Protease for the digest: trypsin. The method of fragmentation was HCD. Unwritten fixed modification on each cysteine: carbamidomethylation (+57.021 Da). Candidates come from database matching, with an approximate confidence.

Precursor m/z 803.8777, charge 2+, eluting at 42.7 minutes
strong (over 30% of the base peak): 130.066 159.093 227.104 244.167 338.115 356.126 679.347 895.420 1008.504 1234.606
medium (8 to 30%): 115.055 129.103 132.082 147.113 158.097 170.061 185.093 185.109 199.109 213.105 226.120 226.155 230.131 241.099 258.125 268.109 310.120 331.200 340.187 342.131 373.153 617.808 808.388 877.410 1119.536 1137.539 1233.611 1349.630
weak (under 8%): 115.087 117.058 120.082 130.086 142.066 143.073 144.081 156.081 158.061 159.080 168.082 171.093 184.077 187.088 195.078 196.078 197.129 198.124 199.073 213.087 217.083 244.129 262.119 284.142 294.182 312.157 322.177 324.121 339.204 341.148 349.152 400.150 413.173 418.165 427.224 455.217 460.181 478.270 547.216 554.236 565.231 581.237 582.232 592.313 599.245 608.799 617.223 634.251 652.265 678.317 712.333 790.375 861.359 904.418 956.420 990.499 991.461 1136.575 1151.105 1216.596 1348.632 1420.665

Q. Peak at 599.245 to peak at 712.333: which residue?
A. The gap is 113.088, which matches leucine or isoleucine (L/I), residue mass 113.084.

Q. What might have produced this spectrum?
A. WADPQ[Deamidated]ISESNFSPK, probability 99%

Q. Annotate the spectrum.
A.
y1 +K	147.113
y2 +P	244.167
y3 +S	331.200
y4 +F	478.270
y5 +N	592.313
y6 +S	679.347
y7 +E	808.388
y8 +S	895.420
y9 +I	1008.504
y10 +Q[Deamidated]	1137.539
y11 +P	1234.606
y11++	617.808
y12 +D	1349.630
y13 +A	1420.665
b2 +WA	258.125
b3 +D	373.153
b5 +PQ[Deamidated]	599.245
b6 +I	712.333
y1-H2O	129.103
y1-NH3	130.086
y2-H2O	226.155
y7-H2O	790.375
y8-H2O	877.410
y9-H2O	990.499
y10-H2O	1119.536
y11-H2O	1216.596
y11-H2O++	608.799
b5-H2O	581.237
a2	230.131
int. SP	185.093
int. SE-H2O	199.073
int. PQ[Deamidated]-CO	199.109
int. DP	213.087
int. SE	217.083
int. PQ[Deamidated]	227.104
int. NF	262.119
int. PQ[Deamidated]I	340.187
int. DPQ[Deamidated]	342.131
int. SNF	349.152
int. PQ[Deamidated]IS	427.224
int. DPQ[Deamidated]I	455.217
Imm-F	120.082
Imm-W	159.093

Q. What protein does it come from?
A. ADP-ribose pyrophosphatase, mitochondrial (NUDT9, Q9BW91), residues 110 to 123.

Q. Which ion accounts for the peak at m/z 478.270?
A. m/z 478.270 is identified as y4, representing the last 4 residues (FSPK), charge 1+.